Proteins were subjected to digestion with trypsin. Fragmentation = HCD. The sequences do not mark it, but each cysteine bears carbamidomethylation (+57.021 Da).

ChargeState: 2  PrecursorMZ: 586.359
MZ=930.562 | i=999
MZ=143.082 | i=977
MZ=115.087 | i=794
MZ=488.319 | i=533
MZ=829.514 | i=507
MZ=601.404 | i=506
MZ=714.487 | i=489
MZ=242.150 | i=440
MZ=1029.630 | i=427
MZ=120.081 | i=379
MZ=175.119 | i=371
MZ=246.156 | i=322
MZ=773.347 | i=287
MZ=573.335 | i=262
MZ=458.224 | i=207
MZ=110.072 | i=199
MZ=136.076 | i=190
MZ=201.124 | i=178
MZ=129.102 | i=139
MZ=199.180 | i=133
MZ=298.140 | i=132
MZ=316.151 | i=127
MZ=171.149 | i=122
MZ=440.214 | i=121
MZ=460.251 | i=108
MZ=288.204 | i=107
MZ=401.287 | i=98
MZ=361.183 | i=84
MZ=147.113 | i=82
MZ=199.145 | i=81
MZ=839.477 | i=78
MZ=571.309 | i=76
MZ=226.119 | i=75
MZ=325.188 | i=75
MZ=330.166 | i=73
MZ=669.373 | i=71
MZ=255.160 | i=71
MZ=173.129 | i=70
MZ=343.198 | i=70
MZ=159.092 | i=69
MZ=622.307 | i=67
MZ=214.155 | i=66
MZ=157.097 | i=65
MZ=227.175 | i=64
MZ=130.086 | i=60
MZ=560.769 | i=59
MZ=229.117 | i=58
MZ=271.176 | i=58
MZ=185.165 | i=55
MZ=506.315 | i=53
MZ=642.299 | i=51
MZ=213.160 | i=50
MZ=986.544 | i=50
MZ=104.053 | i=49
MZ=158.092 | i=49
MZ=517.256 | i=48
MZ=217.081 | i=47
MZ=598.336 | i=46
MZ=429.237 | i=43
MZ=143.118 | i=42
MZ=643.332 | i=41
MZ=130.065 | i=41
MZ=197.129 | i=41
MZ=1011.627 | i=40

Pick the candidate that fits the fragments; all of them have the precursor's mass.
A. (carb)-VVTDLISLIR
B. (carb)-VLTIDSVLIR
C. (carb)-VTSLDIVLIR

Final answer: A, (carb)-VVTDLISLIR. Match counts for b and y ions: 14 for A, 5 for B and 5 for C.

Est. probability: 99%
Assigned peaks: y1+ (175.119), y2+ (288.204), y3+ (401.287), y4+ (488.319), y5+ (601.404), y6+ (714.487), y7+ (829.514), y8+ (930.562), y9+ (1029.630), b1+ (143.082), b2+ (242.150), b3+ (343.198), b4+ (458.224), b5+ (571.309), y1-NH3+ (158.092), y2-NH3+ (271.176), y9-H2O+ (1011.627), y9-H2O++ (506.315), b3-H2O+ (325.188), b4-H2O+ (440.214), a1+ (115.087), a2+ (214.155), int(VT-CO) (173.129), int(LI-CO) (199.180), int(VT) (201.124), int(TD) (217.081), int(LI) (227.175), int(DL) (229.117), int(VTD-H2O) (298.140), int(VTD) (316.151), int(TDL) (330.166), int(VTDL) (429.237)